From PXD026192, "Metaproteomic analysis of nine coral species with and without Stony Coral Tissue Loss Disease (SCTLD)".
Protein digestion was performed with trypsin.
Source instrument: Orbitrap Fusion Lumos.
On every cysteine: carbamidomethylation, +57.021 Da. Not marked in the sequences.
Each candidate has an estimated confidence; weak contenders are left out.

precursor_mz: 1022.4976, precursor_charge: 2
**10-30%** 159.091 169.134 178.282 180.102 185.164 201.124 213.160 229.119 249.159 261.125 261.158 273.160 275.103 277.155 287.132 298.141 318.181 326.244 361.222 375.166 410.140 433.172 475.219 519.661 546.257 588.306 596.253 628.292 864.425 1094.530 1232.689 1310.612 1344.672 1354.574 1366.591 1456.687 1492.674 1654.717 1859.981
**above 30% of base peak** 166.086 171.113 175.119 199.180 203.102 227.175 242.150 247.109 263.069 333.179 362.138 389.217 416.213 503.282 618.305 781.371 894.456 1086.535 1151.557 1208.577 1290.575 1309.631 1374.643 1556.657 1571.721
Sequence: none found
Observed mass: 2042.981 Da